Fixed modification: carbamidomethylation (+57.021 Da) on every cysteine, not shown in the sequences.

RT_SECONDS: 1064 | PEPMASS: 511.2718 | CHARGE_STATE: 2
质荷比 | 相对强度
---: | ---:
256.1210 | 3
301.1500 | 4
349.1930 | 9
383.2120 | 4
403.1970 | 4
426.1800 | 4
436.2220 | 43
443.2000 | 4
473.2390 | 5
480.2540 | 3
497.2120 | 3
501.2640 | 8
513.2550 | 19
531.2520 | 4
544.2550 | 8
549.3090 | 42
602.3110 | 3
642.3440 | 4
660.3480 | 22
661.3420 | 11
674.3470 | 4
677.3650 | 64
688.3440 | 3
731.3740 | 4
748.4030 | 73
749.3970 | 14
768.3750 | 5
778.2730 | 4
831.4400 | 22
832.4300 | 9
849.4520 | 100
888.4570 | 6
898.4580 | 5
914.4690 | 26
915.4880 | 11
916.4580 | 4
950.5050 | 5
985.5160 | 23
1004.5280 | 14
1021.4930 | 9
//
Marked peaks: 349.1930 (y(3)+); 436.2220 (y(4)+); 549.3090 (y(5)+); 677.3650 (y(6)+); 748.4030 (y(7)+); 849.4520 (y(8)+); 950.5050 (y(9)+); 473.2390 (b(5)+); 660.3480 (y(6)-NH3+); 731.3740 (y(7)-NH3+); 831.4400 (y(8)-H2O+); 832.4300 (y(8)-NH3+); 301.1500 (internal TAQ)
Rank 1: ATTAQISMAK
P(correct): 99%
Modified residues: none
Precursor error: +1.6 ppm
Matched intensity: 66%
Cleavages seen: 7 of 9
Precursor neutral mass: 1020.529 Da

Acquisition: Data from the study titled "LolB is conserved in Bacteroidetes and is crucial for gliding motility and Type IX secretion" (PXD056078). Biological source: Flavobacterium johnsoniae. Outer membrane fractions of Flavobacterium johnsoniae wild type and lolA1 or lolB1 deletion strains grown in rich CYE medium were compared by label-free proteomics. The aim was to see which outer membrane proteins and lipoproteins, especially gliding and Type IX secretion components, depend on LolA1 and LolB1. Digestion of the proteins employed trypsin. Acquired on timsTOF Pro.